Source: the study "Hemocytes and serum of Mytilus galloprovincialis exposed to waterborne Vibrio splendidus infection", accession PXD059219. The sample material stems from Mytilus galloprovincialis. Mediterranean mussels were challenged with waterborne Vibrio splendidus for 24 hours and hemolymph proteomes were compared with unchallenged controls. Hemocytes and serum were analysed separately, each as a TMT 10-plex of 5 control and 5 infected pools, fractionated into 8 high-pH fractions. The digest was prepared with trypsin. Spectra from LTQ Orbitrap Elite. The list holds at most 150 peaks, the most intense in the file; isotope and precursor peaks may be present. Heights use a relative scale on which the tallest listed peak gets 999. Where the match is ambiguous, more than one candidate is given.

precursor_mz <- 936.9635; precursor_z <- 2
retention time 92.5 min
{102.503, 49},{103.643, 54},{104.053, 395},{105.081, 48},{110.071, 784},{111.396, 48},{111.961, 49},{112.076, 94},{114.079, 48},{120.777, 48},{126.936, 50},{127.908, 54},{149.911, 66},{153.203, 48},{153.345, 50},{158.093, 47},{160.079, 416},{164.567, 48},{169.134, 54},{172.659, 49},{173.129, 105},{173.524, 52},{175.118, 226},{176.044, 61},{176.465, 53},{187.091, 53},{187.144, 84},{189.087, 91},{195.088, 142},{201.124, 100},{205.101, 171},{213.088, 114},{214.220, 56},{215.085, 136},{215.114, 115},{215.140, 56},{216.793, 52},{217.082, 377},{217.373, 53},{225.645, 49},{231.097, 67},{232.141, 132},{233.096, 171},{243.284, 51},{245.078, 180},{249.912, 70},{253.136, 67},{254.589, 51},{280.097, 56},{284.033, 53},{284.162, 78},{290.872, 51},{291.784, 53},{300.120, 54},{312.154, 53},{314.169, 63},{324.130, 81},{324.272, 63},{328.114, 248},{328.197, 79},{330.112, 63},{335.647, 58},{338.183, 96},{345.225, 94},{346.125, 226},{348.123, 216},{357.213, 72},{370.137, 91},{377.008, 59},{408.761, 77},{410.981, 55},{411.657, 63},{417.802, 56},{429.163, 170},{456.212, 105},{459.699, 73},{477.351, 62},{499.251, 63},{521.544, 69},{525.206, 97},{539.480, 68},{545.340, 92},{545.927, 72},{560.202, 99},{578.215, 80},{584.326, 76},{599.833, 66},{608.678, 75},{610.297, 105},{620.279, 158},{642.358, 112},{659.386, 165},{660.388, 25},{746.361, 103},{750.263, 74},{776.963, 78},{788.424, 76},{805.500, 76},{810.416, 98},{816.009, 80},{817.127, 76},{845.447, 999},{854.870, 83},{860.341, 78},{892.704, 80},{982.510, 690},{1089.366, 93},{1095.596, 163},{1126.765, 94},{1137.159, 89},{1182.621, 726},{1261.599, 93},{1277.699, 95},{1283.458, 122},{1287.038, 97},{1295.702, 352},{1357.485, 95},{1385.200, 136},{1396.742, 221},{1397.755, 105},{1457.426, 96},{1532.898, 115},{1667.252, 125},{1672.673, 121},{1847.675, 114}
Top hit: MTDETISLHGENSLIGR
Posterior probability: 99%
Modified residues: none; Chemical formula: C77H129N23O29S; Calculated mass: 1871.9047 Da; Share of listed intensity explained: 57%; Bonds covered: 14 of 16; Precursor neutral mass: 1871.912 Da; Stretches of unproven order: M1-T2, S13-L14
Marked peaks:
- 845.447: y8
- 110.071: imm H
- 1182.621: y11
- 982.510: y9
- 104.053: imm M
- 217.082: int. TD
- 1295.702: y12
- 328.114: int. TDE-H2O
- 346.125: int. TDE
- 175.118: y1
- 1396.742: y13
- 348.123: b3
- 245.078: int. DE
- 233.096: b2
- 205.101: a2
- 659.386: y6
- 1095.596: y10
- 195.088: int. HG
- 215.085: b2-H2O
- 232.141: y2
- 215.114: y2-NH3
- 213.088: int. ET-H2O
- 642.358: y6-NH3
- 173.129: int. IS-CO
- 1397.755: y13 iso1
- 201.124: int. IS
- 560.202: b5-H2O
- 338.183: int. SLH
- 1277.699: y12-H2O
- 345.225: y3
- 545.340: y5
- 189.087: int. TD-CO
- 187.144: int. TI-CO
- 324.130: int. HGE
- 578.215: b5
- 328.197: y3-NH3
- 788.424: y7
- 231.097: int. ET
- 330.112: b3-H2O
- 215.140: int. TI
- 158.093: y1-NH3
- 660.388: y6 iso1